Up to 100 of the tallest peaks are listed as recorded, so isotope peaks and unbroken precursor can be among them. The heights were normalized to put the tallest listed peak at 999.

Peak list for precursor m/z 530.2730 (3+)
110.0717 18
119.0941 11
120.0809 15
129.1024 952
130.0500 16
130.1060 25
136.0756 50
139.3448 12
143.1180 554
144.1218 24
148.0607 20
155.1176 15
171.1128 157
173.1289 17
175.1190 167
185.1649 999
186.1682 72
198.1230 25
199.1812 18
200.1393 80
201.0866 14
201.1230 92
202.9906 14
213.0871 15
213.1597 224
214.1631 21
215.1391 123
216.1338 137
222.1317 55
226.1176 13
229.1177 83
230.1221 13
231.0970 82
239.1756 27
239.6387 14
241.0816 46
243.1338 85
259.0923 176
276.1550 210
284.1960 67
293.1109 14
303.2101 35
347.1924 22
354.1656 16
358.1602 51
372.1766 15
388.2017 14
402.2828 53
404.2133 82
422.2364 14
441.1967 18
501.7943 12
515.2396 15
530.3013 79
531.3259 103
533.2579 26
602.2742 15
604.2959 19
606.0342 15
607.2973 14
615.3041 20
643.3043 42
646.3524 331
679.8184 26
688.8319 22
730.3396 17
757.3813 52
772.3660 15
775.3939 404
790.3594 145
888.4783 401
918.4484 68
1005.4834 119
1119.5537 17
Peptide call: LVEELSKGEAEGAKE
Probability correct: 0.99
Lower-ranked matches: -
Precursor mass error: -1.3 ppm
Share of listed intensity explained: 31%
Backbone bonds with an ion: 10 of 14
Source protein: thioredoxin-dependent peroxiredoxin (BJF96_g2631, A0A2J8CB00)
Species: Verticillium dahliae
Precursor neutral mass: 1587.797 Da
Ion assignments: y1-H2O (130.0500); y1 (148.0607); a2 (185.1649); a2 M+1 (186.1682); b2 (213.1597); b2 M+1 (214.1631); y2 (276.1550); y3 (347.1924); internal-EEL-H2O (354.1656); internal-VEE (358.1602); internal-EEL (372.1766); y4 (404.2133); y5-H2O (515.2396); y5 (533.2579); y6 (604.2959); y12-H2O^2 (615.3041); y13-H2O^2 (679.8184); y13^2 (688.8319); y8 (790.3594); y9 (918.4484); y10 (1005.4834)

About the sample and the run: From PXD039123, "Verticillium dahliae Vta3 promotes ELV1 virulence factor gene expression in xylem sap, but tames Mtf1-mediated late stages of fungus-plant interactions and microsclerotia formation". The biological material was derived from Verticillium dahliae JR2. The study examines how the transcription factor Vta3 of the tomato wilt fungus Verticillium dahliae controls virulence genes and the regulator Mtf1. For proteomics, GFP-Trap pull-downs from the wild type, a free-GFP strain and a Vta3-GFP strain tested whether Mtf1 co-purifies with Vta3. Recorded for this sample: strain: JR2; material: mycelium; medium: potato dextrose medium; time: 5 days growth; extract: GFP-Trap pull-down eluate. Digestion protease: trypsin. Instrument of acquisition: Q Exactive HF. The software merged each recognised isotope cluster into one peak at charge 1.